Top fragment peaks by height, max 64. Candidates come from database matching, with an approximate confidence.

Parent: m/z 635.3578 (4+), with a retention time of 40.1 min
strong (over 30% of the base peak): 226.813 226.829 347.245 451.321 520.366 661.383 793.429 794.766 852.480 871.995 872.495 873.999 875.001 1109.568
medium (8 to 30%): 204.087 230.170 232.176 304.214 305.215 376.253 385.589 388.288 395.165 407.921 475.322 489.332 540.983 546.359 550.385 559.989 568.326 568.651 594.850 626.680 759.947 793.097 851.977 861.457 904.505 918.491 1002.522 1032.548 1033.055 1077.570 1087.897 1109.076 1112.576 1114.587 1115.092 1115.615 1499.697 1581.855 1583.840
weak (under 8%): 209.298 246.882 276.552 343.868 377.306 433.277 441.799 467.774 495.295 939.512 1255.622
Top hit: [TMTpro]-AVADAEGHAEEDK[TMTpro]RK[TMTpro] - 0.99
Modifications: a TMTpro tag on the N-terminus, a TMTpro tag on K13 and a TMTpro tag on K15 | Molecular formula: C90[13C]21H183N25[15N]6O35 | Calculated monoisotopic mass: 2537.4019 Da | Precursor error: +0.1 ppm | Matched intensity: 29% | Measured neutral mass: 2537.402 Da
Peak annotations:
| m/z | ion |
|---|---|
| 304.214 | y2++ |
| 305.215 | cleaved tag |
| 347.245 | y3+++ |
| 376.253 | b1 |
| 385.589 | y4+++ |
| 395.165 | int(AEGH) |
| 451.321 | y1 |
| 475.322 | b2 |
| 495.295 | y7+++ |
| 520.366 | y3++ |
| 540.983 | y8+++ |
| 546.359 | b3 |
| 559.989 | y9+++ |
| 626.680 | y11+++ |
| 661.383 | b4 |
| 861.457 | b6 |
| 918.491 | b7 |
| 939.512 | y11++ |
| 1032.548 | y13++ |
| 1033.055 | y13++ isotope |
| 1255.622 | b10 |
| 1499.697 | b12 |

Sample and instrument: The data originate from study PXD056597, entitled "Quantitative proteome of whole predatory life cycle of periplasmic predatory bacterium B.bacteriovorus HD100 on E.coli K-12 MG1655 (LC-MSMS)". Source species: Bdellovibrio bacteriovorus HD100. Sample details: strain: HD100 and K-12 MG1655; material: cell pellet; genotype: wild type; medium: Ca/HEPES buffer. Peptides were generated by digestion with trypsin. Measured on Orbitrap Fusion Lumos.